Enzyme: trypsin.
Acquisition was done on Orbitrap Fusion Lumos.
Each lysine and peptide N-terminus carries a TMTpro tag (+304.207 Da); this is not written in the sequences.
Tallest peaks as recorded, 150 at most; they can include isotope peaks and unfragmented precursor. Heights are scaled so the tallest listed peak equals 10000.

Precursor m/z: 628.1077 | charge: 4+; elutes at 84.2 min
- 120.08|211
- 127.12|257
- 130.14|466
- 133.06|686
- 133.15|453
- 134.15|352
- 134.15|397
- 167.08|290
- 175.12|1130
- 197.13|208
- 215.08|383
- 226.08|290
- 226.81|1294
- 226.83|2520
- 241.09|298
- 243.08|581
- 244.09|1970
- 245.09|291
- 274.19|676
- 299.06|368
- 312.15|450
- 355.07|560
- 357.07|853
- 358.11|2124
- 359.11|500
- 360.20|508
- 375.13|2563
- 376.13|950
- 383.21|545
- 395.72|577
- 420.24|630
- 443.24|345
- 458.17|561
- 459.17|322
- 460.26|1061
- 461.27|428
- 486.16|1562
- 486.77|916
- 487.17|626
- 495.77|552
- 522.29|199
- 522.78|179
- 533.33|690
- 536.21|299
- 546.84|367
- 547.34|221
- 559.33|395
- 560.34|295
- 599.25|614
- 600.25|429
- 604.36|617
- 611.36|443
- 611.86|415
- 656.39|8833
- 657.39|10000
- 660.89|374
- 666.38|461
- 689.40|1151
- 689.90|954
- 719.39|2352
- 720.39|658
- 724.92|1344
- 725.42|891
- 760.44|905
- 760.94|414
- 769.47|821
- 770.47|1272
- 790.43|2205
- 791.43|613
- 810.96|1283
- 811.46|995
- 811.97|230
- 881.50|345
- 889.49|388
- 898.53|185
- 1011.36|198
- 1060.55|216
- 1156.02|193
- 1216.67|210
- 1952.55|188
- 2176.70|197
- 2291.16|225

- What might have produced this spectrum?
  DIADAVTAAGVEVAKSEVR
Assignment confidence: high

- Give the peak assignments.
  - 175.12: y1
- 274.19: y2
- 546.84: y7^2
- 611.36: y8^2
- 660.89: y9^2
- 689.40: y10^2
- 724.92: y11^2
- 760.44: y12^2
- 810.96: y13^2
- 420.24: b1
- 533.33: b2
- 604.36: b3
- 719.39: b4
- 790.43: b5
- 889.49: b6
- 127.12: reporter ion
- 130.14: reporter ion
- 133.15: reporter ion
- 134.15: reporter ion
- 134.15: reporter ion
- 547.34: y7^2 isotope
- 611.86: y8^2 isotope
- 689.90: y10^2 isotope
- 720.39: b4 isotope
- 725.42: y11^2 isotope
- 760.94: y12^2 isotope
- 791.43: b5 isotope
- 811.46: y13^2 isotope
- 811.97: y13^2 2nd isotope

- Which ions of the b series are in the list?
  b1, b2, b3, b4, b5 and b6.

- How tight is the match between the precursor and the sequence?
  The calculated m/z equals 628.1084; accordingly, the error equals -1.1 ppm.

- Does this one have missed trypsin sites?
  The missed-cleavage count is 1, with no cut after K15.

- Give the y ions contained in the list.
  y1, y2, y7, y8, y9, y10, y11, y12 and y13.